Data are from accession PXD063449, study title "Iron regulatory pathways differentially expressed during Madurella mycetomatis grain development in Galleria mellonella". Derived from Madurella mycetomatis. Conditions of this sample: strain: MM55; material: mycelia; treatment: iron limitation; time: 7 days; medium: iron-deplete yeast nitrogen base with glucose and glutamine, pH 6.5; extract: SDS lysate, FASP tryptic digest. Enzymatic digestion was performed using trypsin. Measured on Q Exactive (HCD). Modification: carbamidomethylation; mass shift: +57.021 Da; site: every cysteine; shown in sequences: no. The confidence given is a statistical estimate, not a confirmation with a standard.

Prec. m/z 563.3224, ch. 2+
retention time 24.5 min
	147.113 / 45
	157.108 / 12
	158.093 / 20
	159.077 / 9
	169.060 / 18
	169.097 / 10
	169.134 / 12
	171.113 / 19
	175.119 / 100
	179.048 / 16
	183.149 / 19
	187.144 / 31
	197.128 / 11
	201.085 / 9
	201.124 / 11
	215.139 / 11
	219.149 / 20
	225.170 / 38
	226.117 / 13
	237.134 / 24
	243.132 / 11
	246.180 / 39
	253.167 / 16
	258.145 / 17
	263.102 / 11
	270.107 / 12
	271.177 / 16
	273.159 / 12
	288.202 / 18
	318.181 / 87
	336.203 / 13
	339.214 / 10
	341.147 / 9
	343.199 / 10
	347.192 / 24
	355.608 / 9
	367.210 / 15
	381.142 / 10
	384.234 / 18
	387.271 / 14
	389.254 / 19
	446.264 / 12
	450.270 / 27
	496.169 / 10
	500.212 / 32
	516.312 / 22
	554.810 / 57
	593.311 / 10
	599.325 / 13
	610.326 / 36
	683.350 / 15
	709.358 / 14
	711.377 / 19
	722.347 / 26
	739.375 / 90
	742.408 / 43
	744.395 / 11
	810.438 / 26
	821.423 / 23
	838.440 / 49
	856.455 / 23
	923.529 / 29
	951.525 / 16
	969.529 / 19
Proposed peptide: RLNPEEVIR
Chance of being right: 99%
Elemental formula: C48H84N16O15
Theoretical neutral mass: 1124.6302 Da
Precursor error: +0.0 ppm
Matched intensity: 48%
Backbone bonds with an ion: 7 of 8
Precursor neutral mass: 1124.630 Da
Cleavage: one end was not made by the enzyme
Assignments: 175.119 y1 | 739.375 b6 | 554.810 parent-NH3++ | 838.440 b7 | 742.408 y6 | 610.326 b5 | 923.529 a8 | 722.347 b6-NH3 | 856.455 y7 | 821.423 b7-NH3 | 516.312 y4 | 158.093 y1-NH3 | 711.377 a6 | 969.529 y8 | 288.202 y2 | 384.234 b3 | 271.177 y2-NH3 | 951.525 b8 | 253.167 b2-NH3 | 367.210 b3-NH3 | 387.271 y3 | 157.108 y1-H2O | 593.311 b5-NH3 | 341.147 internal-NPE